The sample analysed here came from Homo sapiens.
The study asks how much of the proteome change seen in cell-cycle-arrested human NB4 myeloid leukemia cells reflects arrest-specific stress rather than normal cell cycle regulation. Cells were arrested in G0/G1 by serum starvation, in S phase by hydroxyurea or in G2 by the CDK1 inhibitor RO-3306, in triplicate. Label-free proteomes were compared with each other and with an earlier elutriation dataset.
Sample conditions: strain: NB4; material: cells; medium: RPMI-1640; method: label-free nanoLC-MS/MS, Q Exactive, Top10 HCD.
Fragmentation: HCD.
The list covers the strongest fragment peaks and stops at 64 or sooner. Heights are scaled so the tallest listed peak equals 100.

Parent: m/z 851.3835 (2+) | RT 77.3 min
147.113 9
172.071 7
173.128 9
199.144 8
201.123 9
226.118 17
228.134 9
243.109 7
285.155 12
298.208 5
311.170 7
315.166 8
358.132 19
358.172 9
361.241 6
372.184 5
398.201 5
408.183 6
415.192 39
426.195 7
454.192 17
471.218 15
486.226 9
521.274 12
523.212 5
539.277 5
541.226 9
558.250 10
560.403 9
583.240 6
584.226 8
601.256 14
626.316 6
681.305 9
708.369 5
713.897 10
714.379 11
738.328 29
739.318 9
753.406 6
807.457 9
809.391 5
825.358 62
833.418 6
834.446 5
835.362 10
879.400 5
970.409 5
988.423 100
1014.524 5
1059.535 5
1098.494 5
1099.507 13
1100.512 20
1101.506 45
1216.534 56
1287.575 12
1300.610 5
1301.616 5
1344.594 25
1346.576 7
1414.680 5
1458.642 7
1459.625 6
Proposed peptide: [+43.0058]-SLNGADIYSGC[+57.0215]C[+57.0215]TLK (prob. 99%)
Elemental formula: C69H112N20O26S2
Calculated monoisotopic mass: 1700.7498 Da
Error: +1.6 ppm
Explained intensity: 64%
Peak labels:
988.423  y8
825.358  y7
1216.534  y10
1101.506  y9
415.192  b4
738.328  y6
1344.594  y12
358.132  int NGAD
226.118  b2-H2O
601.256  b6
1287.575  y11
521.274  y4
285.155  int LNG
681.305  y5
358.172  b3
228.134  int LN
486.226  b5
147.113  y1
584.226  b6-NH3
1458.642  y13
243.109  int NGA
172.071  int NG
583.240  b6-H2O
361.241  y3
970.409  y8-H2O